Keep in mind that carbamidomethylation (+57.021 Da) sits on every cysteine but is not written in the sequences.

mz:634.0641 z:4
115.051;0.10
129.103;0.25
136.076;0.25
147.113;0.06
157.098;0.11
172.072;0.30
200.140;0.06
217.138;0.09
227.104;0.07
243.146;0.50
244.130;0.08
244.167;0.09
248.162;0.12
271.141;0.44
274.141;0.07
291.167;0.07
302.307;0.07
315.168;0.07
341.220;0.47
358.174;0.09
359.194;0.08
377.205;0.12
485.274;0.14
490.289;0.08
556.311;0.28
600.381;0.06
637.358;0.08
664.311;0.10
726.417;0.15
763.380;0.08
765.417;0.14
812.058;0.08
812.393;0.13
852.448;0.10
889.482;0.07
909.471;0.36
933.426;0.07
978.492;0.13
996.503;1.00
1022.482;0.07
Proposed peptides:
  VGEVCHITCKPEYAYGLAGSPPK (prob. 90%)
Precursor error: +5.2 ppm
Share of listed intensity explained: 31%
From protein: Peptidyl-prolyl cis-trans isomerase FKBP4 (FKBP4, Q9TRY0)
Order not fixed by the main ion series: E3-A14, G16-L17, G19-S20
Fragment annotation: 129.103 = a_2+ | 136.076 = imm. Y | 147.113 = y_1+ | 157.098 = b_2+ | 244.167 = y_2+ | 341.220 = y_3+ | 485.274 = y_5+ | 556.311 = y_6+ | 726.417 = y_8+ | 812.058 = y_22+++ | 812.393 = y_22+++ 13C | 889.482 = y_9+

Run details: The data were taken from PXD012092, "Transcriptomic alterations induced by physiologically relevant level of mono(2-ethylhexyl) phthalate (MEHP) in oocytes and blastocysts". Sample from Bos taurus. Experimental condition: material: in vitro matured oocytes (pool of 200). The sample was digested using trypsin. The mass spectrometer used for acquisition was Q Exactive.